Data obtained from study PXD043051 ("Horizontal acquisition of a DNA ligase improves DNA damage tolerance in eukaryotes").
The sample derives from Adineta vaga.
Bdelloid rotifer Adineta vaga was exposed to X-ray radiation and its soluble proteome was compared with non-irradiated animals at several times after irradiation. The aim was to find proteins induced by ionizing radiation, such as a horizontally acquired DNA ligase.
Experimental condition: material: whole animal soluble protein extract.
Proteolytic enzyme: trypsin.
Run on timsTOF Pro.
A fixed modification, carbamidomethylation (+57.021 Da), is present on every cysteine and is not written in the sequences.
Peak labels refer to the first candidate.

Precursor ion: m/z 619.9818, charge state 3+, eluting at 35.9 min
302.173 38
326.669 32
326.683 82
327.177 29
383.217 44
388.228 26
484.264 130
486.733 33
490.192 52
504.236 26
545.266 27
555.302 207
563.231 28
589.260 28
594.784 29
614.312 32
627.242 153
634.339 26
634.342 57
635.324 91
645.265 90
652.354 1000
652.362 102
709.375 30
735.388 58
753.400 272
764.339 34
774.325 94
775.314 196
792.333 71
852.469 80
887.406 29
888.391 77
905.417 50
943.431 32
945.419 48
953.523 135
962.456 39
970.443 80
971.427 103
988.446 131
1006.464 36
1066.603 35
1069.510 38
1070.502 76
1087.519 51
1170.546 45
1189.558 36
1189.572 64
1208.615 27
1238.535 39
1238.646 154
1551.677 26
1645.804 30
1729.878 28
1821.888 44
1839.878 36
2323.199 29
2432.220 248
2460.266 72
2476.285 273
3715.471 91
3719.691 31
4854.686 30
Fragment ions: y3 (383.22), y4 (484.26), y5 (555.30), y6 (652.35), y6^2 (326.68), y7 (753.40), y8 (852.47), y9 (953.52), y10 (1066.60), y15 (1729.88), b5 (645.27), b6 (792.33), b7 (905.42), b8 (1006.46), y6-18 (634.34), y6-17 (635.32), y7-18 (735.39), b4-18 (490.19), b6-18 (774.33), b6-17 (775.31), b7-18 (887.41), b7-17 (888.39), b8-18 (988.45), b9-18 (1087.52), b10-17 (1189.56), b10-18^2 (594.78), a6 (764.34), precursor-17^3 (614.31), int TVT (302.17)
Rank 1: QTDYHFITVTPATHAR (prob. 99%)
Modifications: none
Error: +3.6 ppm
Share of listed intensity explained: 60%
Backbone bonds with an ion: 10 of 15
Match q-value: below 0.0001